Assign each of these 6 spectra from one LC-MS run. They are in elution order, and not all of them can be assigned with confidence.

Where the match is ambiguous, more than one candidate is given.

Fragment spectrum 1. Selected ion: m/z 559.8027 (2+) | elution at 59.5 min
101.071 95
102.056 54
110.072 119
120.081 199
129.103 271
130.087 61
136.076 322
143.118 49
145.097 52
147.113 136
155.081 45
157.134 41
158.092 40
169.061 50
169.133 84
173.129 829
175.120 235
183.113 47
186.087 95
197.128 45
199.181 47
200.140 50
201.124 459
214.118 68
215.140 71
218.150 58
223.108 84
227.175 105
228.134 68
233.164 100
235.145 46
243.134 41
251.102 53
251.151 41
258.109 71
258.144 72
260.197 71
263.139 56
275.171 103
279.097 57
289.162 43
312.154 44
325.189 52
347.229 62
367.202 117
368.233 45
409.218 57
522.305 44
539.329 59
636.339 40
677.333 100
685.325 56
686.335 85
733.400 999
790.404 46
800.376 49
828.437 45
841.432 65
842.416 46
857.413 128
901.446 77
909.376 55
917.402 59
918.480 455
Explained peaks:
175.120  y1
409.218  y3
522.305  y4
636.339  y5
733.400  y6
367.202  y6(2+)
918.480  y8
201.124  b2
258.144  b3
158.092  y1-NH3
901.446  y8-NH3
183.113  b2-H2O
173.129  a2
186.087  internal GQ
200.140  internal NI-CO
228.134  internal NI
325.189  internal PNI
101.071  immonium Q
136.076  immonium Y
Suggested sequence: SLGQPNIYAR (confident, 99%)
Formula: C49H79N15O15

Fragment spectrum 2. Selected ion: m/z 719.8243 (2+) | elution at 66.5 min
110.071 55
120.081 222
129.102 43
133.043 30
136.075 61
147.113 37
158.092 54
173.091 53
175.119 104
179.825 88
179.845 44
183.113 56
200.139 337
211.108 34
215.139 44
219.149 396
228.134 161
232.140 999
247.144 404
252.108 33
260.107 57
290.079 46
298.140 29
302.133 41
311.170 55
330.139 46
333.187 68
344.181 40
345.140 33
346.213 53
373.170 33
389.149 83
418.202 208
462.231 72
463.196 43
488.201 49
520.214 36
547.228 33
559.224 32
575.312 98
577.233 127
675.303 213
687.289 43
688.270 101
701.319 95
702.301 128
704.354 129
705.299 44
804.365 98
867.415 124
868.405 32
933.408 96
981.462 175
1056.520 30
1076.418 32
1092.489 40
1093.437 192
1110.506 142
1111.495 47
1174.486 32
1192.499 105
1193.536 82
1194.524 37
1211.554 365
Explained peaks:
463.196  y4
520.214  y5
577.233  y6
705.299  y7
804.365  y8
933.408  y9
1093.437  y10
547.228  y10(2+)
1192.499  y11
247.144  b2
346.213  b3
559.224  y6-H2O
687.289  y7-H2O
688.270  y7-NH3
1076.418  y10-NH3
1174.486  y11-H2O
219.149  a2
252.108  internal GGH
389.149  internal VC[+57.0215]E
110.071  immonium H
120.081  immonium F
133.043  immonium C(cam)
136.075  immonium Y
Suggested sequence: VFVC[+57.0215]EVQGGHSGY (confident, 99%)
Formula: C63H91N17O20S

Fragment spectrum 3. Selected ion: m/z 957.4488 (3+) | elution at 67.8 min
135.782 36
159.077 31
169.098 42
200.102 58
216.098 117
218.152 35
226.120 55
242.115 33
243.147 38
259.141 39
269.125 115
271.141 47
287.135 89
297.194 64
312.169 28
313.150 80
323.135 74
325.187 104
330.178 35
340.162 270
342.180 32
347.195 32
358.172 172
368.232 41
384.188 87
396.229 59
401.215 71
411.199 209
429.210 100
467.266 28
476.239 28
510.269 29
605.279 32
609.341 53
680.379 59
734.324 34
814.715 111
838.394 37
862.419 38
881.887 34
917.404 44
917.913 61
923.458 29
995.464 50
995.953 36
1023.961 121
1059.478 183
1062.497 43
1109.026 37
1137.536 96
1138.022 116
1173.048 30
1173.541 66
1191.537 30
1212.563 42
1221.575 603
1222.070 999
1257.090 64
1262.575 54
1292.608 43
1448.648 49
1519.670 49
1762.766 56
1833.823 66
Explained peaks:
218.152  y2
347.195  y3
476.239  y4
605.279  y5
734.324  y6
862.419  y7
1062.497  y9
1191.537  y10
1262.575  y11
1448.648  y13
1519.670  y14
1762.766  y17
881.887  y17(2+)
1833.823  y18
917.404  y18(2+)
995.464  y20(2+)
1023.961  y21(2+)
1059.478  y22(2+)
1109.026  y23(2+)
1137.536  y24(2+)
1173.048  y25(2+)
1221.575  y26(2+)
1257.090  y27(2+)
1292.608  y28(2+)
159.077  b2
216.098  b3
287.135  b4
358.172  b5
429.210  b6
1173.541  y10-H2O
1212.563  y26-H2O(2+)
269.125  b4-H2O
340.162  b5-H2O
411.199  b6-H2O
259.141  a4
330.178  a5
401.215  a6
169.098  internal AP
200.102  internal AGA
226.120  internal PAG
271.141  internal AGAA
325.187  internal PAGV
396.229  internal PAGVA
917.913  y18(2+)+i
1222.070  y26(2+)+i
Suggested sequence: SAGAAAPAGVAGGVAGGEAGEAEAEKEEEEAK (confident, 99%)
Formula: C117H188N34O50

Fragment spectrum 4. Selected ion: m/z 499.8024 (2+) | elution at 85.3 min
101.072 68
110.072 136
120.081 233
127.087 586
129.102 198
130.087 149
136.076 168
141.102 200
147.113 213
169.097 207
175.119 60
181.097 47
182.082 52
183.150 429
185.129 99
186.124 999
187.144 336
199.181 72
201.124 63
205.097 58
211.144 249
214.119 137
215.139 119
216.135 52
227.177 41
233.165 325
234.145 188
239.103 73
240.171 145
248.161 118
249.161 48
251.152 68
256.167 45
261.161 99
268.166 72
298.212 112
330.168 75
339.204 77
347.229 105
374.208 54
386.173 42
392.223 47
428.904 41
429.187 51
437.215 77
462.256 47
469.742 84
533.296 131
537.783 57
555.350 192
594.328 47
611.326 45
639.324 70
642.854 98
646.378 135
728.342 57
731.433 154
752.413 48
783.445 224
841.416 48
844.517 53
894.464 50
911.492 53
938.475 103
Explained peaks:
147.113  y1
248.161  y2
555.350  y5
215.139  b2
330.168  b3
129.102  y1-H2O
130.087  y1-NH3
187.144  a2
Suggested sequence: TLDLPPLTK at M+1 (leaning, 70%)

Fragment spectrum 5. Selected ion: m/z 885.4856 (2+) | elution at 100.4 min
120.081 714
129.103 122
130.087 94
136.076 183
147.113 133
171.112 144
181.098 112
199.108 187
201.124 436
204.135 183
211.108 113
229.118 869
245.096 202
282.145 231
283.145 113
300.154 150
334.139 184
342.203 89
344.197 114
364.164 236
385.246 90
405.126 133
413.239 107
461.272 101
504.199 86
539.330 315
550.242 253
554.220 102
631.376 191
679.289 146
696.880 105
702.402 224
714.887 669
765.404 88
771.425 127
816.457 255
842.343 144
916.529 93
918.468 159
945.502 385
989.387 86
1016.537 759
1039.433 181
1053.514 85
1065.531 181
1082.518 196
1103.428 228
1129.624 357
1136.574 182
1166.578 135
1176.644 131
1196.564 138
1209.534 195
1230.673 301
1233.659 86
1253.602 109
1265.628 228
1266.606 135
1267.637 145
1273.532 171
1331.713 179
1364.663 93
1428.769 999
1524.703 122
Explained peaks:
147.113  y1
461.272  y4
631.376  y6
816.457  y8
945.502  y9
1016.537  y10
1129.624  y11
1230.673  y12
1331.713  y13
1428.769  y14
714.887  y14(2+)
771.425  y15(2+)
229.118  b2
342.203  b3
129.103  y1-H2O
130.087  y1-NH3
211.108  b2-H2O
201.124  a2
171.112  internal GL
181.098  internal PT-H2O
199.108  internal PT
282.145  internal PTT-H2O
300.154  internal PTT
413.239  internal IPTT
Suggested sequence: EVIPTTLAENAGLNSIK (confident, 99%)
Formula: C77H132N20O27

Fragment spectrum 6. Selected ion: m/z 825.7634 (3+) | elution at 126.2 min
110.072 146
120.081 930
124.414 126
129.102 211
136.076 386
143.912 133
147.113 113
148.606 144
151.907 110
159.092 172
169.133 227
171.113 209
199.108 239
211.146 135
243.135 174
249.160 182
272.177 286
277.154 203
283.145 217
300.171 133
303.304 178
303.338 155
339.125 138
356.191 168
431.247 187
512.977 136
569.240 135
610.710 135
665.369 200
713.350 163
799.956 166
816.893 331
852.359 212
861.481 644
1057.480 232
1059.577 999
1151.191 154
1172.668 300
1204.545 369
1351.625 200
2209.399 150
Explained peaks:
147.113  y1
665.369  y5
861.481  y7
431.247  y7(2+)
1059.577  y9
1172.668  y10
243.135  b2
713.350  b6
1057.480  b9
1204.545  b10
129.102  y1-H2O
171.113  internal PT-CO
199.108  internal PT
211.146  internal LP
120.081  immonium F
159.092  immonium W
Suggested sequence: IENEQVETNFVLPTPVTLNW[+3.9949]K (doubtful, 35%)

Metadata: Cleaved with trypsin. The method of fragmentation was HCD.